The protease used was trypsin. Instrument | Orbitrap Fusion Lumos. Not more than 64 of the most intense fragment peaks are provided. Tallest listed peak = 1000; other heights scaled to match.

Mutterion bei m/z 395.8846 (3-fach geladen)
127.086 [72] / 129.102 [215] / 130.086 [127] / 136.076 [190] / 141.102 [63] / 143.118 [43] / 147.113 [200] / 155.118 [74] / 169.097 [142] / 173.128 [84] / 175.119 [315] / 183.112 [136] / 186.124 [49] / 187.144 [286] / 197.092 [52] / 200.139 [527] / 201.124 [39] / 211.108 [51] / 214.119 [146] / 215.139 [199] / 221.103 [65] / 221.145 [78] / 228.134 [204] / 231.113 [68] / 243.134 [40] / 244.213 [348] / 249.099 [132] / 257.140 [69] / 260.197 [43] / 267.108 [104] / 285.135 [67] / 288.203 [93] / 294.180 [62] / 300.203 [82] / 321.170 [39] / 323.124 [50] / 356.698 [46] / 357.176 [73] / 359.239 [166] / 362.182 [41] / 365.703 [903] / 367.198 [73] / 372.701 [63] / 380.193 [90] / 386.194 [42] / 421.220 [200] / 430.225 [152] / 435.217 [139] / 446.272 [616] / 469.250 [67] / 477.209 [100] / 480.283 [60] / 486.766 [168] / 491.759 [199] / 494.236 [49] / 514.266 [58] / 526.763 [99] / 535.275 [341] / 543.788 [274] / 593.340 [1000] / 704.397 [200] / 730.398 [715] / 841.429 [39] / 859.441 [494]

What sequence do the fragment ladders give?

The neutral mass calculated from the precursor m/z 395.8846 and charge 3+ is 1184.632 Da.

In the y series, reading runs from the C-terminus and begins at water plus a proton (19.018):
y1 175.119: +156.101 = R
y2 288.203: +113.084 = L/I
y3 359.239: +71.036 = A
y4 446.272: +87.033 = S
y5 593.340: +147.068 = F
y6 730.398: +137.058 = H
y7 859.441: +129.043 = E
From the final y ion to the whole peptide (MH+): 326.20 = residues not identified by this step

Together the steps give [326.20]EHFSALR, with each open stretch written as its mass. Any L could be I.

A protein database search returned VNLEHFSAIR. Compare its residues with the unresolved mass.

Gap 326.20 -> VNL (326.195)
Whole peptide: calculated 1184.630 Da, measured 1184.632.

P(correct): 0.99
Fragment assignments: y1 (175.12), a2 (186.12), b2-17 (197.09), int NL-28 (200.14), b2 (214.12), int LE-28 (215.14), int NL (228.13), int LE (243.13), int EH-18 (249.10), int HF-28 (257.14), int EH (267.11), int HF (285.14), y2 (288.20), y6-18^2 (356.70), int NLE (357.18), y3 (359.24), int LEH-18 (362.18), y6^2 (365.70), int LEH (380.19), y7-18^2 (421.22), y7^2 (430.23), y4 (446.27), y8^2 (486.77), int NLEH (494.24), y9-17^2 (535.28), y9^2 (543.79), y5 (593.34), y6 (730.40), y7-18 (841.43), y7 (859.44)